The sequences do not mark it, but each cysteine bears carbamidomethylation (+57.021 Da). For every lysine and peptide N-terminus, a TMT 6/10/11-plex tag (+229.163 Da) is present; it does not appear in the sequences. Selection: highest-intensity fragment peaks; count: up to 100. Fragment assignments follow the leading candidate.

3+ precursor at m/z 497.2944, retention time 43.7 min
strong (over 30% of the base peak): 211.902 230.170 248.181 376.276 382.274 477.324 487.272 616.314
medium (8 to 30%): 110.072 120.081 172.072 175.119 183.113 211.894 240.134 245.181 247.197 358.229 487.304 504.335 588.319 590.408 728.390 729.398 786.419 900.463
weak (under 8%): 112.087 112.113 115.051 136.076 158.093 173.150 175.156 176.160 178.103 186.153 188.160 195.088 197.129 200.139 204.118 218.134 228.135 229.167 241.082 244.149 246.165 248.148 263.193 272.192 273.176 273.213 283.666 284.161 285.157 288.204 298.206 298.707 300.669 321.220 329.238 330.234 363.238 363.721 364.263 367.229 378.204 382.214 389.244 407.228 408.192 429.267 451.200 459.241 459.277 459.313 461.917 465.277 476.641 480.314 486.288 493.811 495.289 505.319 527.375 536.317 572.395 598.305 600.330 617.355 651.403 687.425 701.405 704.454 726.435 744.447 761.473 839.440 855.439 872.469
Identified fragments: tag ion at 230.17, int(LGN) at 285.16, a1 at 330.23, b1 at 358.23, y1 at 376.28, y6-NH3++ at 429.27, a2 at 459.28, y2-H2O at 459.31, y2 at 477.32, b2 at 487.27, y3-H2O at 572.40, a3 at 588.32, y3 at 590.41, b3-H2O at 598.31, b3 at 616.31, y4-NH3 at 687.43, a4 at 701.41, y4 at 704.45, b4 at 729.40, y5-NH3 at 744.45, y5 at 761.47, b5 at 786.42, a6 at 872.47, b6 at 900.46
Proposed peptide: QEELGNLTK
ID confidence: 0.99
Modifications: only the fixed ones | Calculated monoisotopic mass: 1488.8554 Da | Precursor mass error: +4.0 ppm | Intensity explained: 48% | Cleavages seen: 8 of 8 | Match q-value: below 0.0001 | Observed mass: 1488.861 Da | Stretches of unproven order: none

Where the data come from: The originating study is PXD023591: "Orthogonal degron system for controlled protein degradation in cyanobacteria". Sample species: Synechococcus elongatus PCC 7942 = FACHB-805. The sample: strain: PCC 7942; method: TMT labelling, nanoLC-MS/MS Q Exactive HF-X, HCD DDA; mixed conditions: uninduced, 2 h induced, 4 h induced degron system (3 replicates each). Proteins were cut into peptides with trypsin.